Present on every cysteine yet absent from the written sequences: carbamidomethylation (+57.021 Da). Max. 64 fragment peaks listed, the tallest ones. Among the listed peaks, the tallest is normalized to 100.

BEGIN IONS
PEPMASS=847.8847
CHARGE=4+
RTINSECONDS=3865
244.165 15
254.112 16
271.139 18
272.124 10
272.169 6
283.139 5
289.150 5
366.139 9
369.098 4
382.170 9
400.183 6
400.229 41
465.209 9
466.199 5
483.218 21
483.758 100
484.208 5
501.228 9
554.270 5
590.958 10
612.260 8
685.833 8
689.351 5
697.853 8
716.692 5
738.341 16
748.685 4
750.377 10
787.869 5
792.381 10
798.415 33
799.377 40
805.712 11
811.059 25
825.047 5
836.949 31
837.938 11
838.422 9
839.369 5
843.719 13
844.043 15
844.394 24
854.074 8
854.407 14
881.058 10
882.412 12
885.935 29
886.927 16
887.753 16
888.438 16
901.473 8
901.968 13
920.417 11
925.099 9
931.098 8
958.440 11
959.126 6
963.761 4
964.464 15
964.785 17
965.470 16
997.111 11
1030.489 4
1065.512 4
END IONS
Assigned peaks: 272.169 (y2 +PR), 400.229 (y3 +Q), 483.758 (y8++), 738.341 (y12++), 787.869 (y13++ +V), 885.935 (y15++ +PV), 590.958 (y15+++), 748.685 (y19+++), 805.712 (y21+++ +GN), 843.719 (y23+++ +GG), 920.417 (y25+++ +TE), 272.124 (b3 +EAA), 400.183 (b4 +Q), 501.228 (b5 +T), 689.351 (y12-H3PO4++), 836.949 (y15-H3PO4++), 901.473 (y16-H3PO4++), 254.112 (b3-H2O), 382.170 (b4-H2O), 483.218 (b5-H2O), 484.208 (b5-NH3), 612.260 (b6-H2O), 271.139 (int(AAQ)), 901.968 (y16-H3PO4++ 13C)
Call: EAAQTETEGGGNSEQEPVVGERS(+79.97)PPRTDQPR, probability 90%
Formula: C133H215N44O58P; Precursor error: +3.9 ppm; Protein: Metallo-beta-lactamase domain-containing protein 1 (MBLAC1, G7MNT5); Position in protein: 240-270; Species: Macaca mulatta; Observed mass: 3387.510 Da

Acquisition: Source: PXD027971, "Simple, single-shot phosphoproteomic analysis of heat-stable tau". Species in the dataset: Macaca mulatta and Rattus norvegicus. Sample conditions: material: dorsolateral prefrontal cortex; time: 15.5 years of age; age group: young; extract: heat-stable fraction, TiO2 phosphopeptide enrichment. Digest: trypsin. Instrument: Q Exactive.